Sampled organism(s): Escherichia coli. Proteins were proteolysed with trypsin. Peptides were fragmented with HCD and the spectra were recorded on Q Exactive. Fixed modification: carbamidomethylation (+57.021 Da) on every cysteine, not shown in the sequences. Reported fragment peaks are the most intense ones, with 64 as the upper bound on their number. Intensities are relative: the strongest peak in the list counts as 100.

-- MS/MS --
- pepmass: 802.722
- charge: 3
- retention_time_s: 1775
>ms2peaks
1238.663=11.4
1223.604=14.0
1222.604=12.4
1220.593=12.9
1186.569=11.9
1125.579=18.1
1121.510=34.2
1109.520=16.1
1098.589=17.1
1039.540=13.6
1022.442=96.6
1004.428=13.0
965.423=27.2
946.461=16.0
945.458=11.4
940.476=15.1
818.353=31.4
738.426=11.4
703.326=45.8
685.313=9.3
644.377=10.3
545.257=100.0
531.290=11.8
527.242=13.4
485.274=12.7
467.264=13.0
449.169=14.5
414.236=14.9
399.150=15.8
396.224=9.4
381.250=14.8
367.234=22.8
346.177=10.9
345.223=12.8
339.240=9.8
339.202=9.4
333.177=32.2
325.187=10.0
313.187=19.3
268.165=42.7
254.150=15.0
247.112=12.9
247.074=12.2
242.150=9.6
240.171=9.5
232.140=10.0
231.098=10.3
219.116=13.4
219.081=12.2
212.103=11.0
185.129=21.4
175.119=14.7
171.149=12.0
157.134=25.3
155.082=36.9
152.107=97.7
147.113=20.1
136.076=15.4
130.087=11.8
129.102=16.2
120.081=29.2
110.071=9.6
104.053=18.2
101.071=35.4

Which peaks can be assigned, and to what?
- 147.113: y(1)
- 333.177: y(3)
- 545.257: y(5)
- 703.326: y(7)
- 818.353: y(8)
- 965.423: y(9)
- 1022.442: y(10)
- 1121.510: y(11)
- 1220.593: y(12)
- 185.129: b(2)
- 313.187: b(3)
- 414.236: b(4)
- 485.274: b(5)
- 940.476: b(9)
- 1039.540: b(10)
- 1186.569: b(11)
- 129.102: y(1)-18
- 130.087: y(1)-17
- 527.242: y(5)-18
- 685.313: y(7)-18
- 1004.428: y(10)-18
- 396.224: b(4)-18
- 467.264: b(5)-18
- 157.134: a(2)
- 219.116: internal-VM[+15.9949]-28
- 242.150: internal-LQ
- 247.112: internal-VM[+15.9949]
- 254.150: internal-GK[+68.0262]
- 325.187: internal-AGK[+68.0262]
- 346.177: internal-VM[+15.9949]V
- 399.150: internal-PDGE
- 449.169: internal-SDVM[+15.9949]
- 101.071: immonium Q
- 104.053: immonium M
- 120.081: immonium F

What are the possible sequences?
#1 ALQTAGK[+68.0262]SDVM[+15.9949]VVGFDGTPDGEK, very high

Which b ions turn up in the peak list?
b2, b3, b4, b5, b9, b10 and b11.

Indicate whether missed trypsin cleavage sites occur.
Zero.